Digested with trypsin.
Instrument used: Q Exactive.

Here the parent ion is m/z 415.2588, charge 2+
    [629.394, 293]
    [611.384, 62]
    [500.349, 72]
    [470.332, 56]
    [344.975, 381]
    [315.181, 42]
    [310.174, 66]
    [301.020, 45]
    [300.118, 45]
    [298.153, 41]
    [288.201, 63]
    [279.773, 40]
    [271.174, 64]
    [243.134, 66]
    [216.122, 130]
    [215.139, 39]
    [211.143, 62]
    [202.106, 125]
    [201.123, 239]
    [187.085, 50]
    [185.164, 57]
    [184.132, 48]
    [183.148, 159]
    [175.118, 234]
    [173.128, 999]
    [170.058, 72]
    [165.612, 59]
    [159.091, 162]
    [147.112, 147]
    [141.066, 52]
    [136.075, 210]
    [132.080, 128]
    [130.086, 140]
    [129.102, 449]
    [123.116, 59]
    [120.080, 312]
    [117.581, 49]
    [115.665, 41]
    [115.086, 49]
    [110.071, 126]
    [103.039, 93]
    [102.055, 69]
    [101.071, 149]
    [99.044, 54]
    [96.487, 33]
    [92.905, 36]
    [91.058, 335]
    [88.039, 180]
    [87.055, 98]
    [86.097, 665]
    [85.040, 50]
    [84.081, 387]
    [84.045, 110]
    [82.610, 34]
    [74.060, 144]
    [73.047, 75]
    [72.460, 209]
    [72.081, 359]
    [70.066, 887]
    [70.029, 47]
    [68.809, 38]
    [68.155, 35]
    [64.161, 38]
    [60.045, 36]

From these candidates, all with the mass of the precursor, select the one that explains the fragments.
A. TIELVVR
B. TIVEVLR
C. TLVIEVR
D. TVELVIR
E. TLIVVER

Selected: D, TVELVIR. Counting the matched b and y ions gives 2 for A, 3 for B, 2 for C, 5 for D and 2 for E.

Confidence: probable, 85%
What each peak is: 72.081 = V immonium, 74.060 = a1+, 84.045 = E-H2O immonium, 86.097 = L/I immonium, 102.055 = E immonium, 173.128 = a2+, 175.118 = y1+, 201.123 = b2+, 271.174 = y2-NH3+, 288.201 = y2+, 500.349 = y4+, 611.384 = y5-H2O+, 629.394 = y5+